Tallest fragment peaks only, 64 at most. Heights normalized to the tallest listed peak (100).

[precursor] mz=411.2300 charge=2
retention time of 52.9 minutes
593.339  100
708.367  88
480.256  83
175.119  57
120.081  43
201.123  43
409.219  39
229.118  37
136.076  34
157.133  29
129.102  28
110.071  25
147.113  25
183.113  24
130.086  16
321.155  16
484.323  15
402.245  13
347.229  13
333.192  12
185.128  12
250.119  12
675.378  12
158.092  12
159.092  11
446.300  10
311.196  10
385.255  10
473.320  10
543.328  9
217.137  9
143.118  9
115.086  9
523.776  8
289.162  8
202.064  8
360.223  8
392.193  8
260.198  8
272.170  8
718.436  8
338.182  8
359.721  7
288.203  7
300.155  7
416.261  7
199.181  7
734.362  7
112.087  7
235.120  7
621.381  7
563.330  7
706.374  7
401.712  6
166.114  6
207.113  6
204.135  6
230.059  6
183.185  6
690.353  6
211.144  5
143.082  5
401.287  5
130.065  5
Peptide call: LDLAAYR, very strong, 99%
Calculated mass: 820.4443 Da
Mass error: +1.4 ppm
Bond coverage: 6 of 6
Taxon: Dehalobacter restrictus
Neutral mass: 820.445 Da
Peak annotations: [(175.119, "y1+"), (338.182, "y2+"), (409.219, "y3+"), (480.256, "y4+"), (593.339, "y5+"), (708.367, "y6+"), (229.118, "b2+"), (158.092, "y1-NH3+"), (321.155, "y2-NH3+"), (392.193, "y3-NH3+"), (690.353, "y6-H2O+"), (201.123, "a2+"), (115.086, "internal-AA-CO"), (143.082, "internal-AA"), (157.133, "internal-LA-CO"), (185.128, "internal-LA"), (300.155, "internal-DLA"), (112.087, "imm(R-NH3)"), (136.076, "imm(Y)")]

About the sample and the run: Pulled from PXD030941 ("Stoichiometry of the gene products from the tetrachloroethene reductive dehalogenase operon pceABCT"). The sample was obtained from Dehalobacter restrictus. Cleavage enzyme: trypsin. The spectra come from Orbitrap Exploris 480, and fragmentation was by HCD.